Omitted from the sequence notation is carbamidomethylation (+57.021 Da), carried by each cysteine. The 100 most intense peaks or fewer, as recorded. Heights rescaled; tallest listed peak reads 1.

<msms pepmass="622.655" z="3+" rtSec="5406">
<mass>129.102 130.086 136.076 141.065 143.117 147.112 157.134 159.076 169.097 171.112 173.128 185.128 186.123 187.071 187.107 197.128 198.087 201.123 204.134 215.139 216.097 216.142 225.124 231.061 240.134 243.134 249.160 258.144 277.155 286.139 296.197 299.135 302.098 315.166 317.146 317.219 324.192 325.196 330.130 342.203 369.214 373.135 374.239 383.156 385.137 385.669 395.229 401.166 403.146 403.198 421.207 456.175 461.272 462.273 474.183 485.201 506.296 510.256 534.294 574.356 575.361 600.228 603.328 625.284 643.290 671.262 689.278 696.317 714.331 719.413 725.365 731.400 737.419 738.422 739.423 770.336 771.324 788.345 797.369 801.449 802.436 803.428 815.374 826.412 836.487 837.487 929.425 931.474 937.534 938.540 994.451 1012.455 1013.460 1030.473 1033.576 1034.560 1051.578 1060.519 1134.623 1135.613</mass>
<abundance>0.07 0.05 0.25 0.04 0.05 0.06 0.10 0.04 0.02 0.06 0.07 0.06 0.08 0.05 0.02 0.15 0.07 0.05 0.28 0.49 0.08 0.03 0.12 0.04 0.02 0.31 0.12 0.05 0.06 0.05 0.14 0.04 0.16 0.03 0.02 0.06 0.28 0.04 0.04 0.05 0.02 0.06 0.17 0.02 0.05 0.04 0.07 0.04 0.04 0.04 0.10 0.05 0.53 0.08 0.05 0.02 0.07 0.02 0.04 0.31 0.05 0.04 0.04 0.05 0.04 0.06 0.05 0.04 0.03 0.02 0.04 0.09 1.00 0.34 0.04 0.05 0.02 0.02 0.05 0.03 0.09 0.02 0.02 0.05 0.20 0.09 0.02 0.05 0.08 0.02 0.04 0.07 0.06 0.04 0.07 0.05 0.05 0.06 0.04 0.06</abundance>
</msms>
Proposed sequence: ELVADDATNTVYISGIGK 99%
Elemental formula: C81H132N20O30
Share of listed intensity explained: 81%
Bonds covered: 14 of 17
Protein match: Uncharacterized protein YncE (yncE, Q8X9X2)
Position in protein: 145-162
Order not fixed by the main ion series: E1-L2, A4-D6
Ions assigned:
129.102  y(1)-18
130.086  y(1)-17
136.076  immonium Y
143.117  int. VA-28
147.112  y(1)
159.076  int. AD-28
171.112  int. VA
173.128  int. TV-28
186.123  y(2)-18
187.071  int. AD
187.107  y(2)-17
198.087  int. TN-18
201.123  int. TV
204.134  y(2)
215.139  a(2)
216.097  int. TN
216.142  a(2) iso1
225.124  b(2)-18
231.061  int. DD
240.134  int. ISG-18
243.134  b(2)
249.160  int. YI-28
258.144  int. ISG
277.155  int. YI
286.139  int. VAD
299.135  int. TNT-18
302.098  int. ADD
315.166  int. NTV
317.146  int. TNT
317.219  y(3)
324.192  b(3)-18
325.196  b(3)-18 iso1
342.203  b(3)
369.214  y(7)^2
373.135  int. ADDA
374.239  y(4)
395.229  b(4)-18
401.166  int. VADD
403.146  int. DDAT
421.207  int. YISG
461.272  y(5)
462.273  y(5) iso1
510.256  b(5)-18
574.356  y(6)
575.361  y(6) iso1
603.328  y(12)-18^2
625.284  b(6)-18
643.290  b(6)
696.317  b(7)-18
714.331  b(7)
719.413  y(7)-18
737.419  y(7)
738.422  y(7) iso1
739.423  y(7) iso2
797.369  b(8)-18
815.374  b(8)
836.487  y(8)
837.487  y(8) iso1
929.425  b(9)
937.534  y(9)
938.540  y(9) iso1
1012.455  b(10)-18
1013.460  b(10)-18 iso1
1030.473  b(10)
1033.576  y(10)-18
1034.560  y(10)-17
1051.578  y(10)
1134.623  y(11)-18

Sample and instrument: Species in the dataset: Escherichia coli and Bacillus subtilis subsp. subtilis 6051-HGW. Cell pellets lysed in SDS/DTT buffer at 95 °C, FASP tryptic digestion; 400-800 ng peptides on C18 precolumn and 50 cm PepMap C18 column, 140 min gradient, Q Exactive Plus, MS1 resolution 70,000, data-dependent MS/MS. The sample: strain: K12; material: cells; medium: M9 minimal medium with glucose; treatment: glucose-2-13C labeling; dose: 0% 13C2 glucose (natural abundance). Proteins were cut into peptides with trypsin. Fragmentation by HCD; spectra measured on Q Exactive Plus.